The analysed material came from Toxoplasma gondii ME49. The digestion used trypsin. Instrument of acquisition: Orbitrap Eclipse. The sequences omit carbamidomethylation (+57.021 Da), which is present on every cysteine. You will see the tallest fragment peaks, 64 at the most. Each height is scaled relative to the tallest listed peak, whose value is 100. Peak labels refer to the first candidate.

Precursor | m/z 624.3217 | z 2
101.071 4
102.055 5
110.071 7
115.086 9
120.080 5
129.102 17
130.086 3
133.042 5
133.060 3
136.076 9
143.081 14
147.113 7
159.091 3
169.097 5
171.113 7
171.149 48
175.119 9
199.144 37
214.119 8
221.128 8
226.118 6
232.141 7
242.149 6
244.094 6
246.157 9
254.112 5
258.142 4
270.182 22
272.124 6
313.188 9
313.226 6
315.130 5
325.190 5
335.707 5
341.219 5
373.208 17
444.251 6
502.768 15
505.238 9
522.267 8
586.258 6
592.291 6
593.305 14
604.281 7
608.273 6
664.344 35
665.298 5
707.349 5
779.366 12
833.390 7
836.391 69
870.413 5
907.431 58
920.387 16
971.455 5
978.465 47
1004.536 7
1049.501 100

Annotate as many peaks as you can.
175.12 = y1 +R, 246.16 = y2 +A, 522.27 = y4 +FE, 593.31 = y5 +A, 664.34 = y6 +A, 779.37 = y7 +D, 836.39 = y8 +G, 907.43 = y9 +A, 978.47 = y10 +A, 1049.50 = y11 +A, 199.14 = b2 +VV, 270.18 = b3 +A, 341.22 = b4 +A, 505.24 = y4-NH3, 171.15 = a2, 313.23 = a4, 115.09 = int(AA-CO), 143.08 = int(AA), 171.11 = int(VA), 214.12 = int(AAA), 242.15 = int(VAA), 244.09 = int(AGD), 313.19 = int(VAAA), 315.13 = int(AAGD), 102.06 = imm. E, 120.08 = imm. F

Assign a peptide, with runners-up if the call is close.
VVAAAGDAAFEAR (secure, 99%)

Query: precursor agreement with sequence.
Compared with the calculated m/z (624.3226), the error amounts to -1.4 ppm.

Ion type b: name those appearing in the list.
b2, b3 and b4.